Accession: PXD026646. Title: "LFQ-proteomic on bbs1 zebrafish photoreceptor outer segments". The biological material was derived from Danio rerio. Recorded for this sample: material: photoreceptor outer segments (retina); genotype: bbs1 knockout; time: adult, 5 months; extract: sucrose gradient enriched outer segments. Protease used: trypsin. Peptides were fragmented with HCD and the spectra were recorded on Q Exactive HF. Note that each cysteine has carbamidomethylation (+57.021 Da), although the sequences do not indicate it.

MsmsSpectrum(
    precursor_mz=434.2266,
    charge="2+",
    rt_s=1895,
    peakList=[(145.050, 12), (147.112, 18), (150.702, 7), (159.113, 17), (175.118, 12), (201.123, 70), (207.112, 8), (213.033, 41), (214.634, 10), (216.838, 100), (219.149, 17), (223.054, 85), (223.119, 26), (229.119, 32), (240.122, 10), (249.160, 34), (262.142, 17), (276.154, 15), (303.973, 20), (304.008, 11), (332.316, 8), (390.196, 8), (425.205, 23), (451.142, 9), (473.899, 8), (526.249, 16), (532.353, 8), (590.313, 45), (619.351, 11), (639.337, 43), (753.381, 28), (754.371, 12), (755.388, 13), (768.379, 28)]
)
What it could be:
1. VELTYDK (almost certain)
Mods: none
Calculated monoisotopic mass: 866.4385 Da
Mass error: +0.1 ppm
Explained intensity: 30%
Cleavages seen: 6 of 6
Protein: Cell adhesion molecule 1a isoform 3 (cadm1a, B0F6R0)
Species: Danio rerio
Observed mass: 866.439 Da
Ion assignments: 147.112 y1, 201.123 a2, 229.119 b2, 262.142 y2, 425.205 y3, 526.249 y4, 639.337 y5, 768.379 y6